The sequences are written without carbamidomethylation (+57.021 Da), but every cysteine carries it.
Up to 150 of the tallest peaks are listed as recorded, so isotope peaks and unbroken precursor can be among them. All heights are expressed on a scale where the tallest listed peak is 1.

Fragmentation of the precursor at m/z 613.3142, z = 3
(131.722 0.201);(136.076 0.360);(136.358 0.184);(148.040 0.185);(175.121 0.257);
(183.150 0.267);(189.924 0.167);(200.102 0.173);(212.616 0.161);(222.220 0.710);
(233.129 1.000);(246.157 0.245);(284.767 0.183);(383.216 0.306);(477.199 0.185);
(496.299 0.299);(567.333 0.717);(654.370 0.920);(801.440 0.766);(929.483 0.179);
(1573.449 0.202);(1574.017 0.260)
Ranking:
- LPYSEFTAQFSALHAR | confident, 99%
Modifications: none
Explained intensity: 59%
Backbone bonds with an ion: 8 of 15
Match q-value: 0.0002
From protein: Biotin carboxylase (SMACR_09567, A0A8S8ZG96)
Observed mass: 1836.921 Da
Order not shown by the fragments: L1-A8
Annotation:
| m/z | ion |
|---|---|
| 654.370 | y6 |
| 801.440 | y7 |
| 567.333 | y5 |
| 136.076 | imm Y |
| 383.216 | y3 |
| 496.299 | y4 |
| 183.150 | a2 |
| 175.121 | y1 |
| 246.157 | y2 |
| 477.199 | int. PYSE |
| 929.483 | y8 |
| 200.102 | int. AQ |

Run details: Sampled organism(s): Sordaria macrospora. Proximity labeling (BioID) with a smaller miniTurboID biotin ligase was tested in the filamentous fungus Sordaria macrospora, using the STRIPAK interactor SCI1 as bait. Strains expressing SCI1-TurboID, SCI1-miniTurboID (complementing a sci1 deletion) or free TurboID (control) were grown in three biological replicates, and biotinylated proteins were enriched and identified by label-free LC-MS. Sample details: material: mycelium, biotin affinity-enriched proteins; medium: Biomalt maize medium. Proteins were cut into peptides with trypsin. Instrument for these spectra: Q Exactive HF. Fragment m/z values are singly charged equivalents where a charge could be assigned, and as recorded otherwise.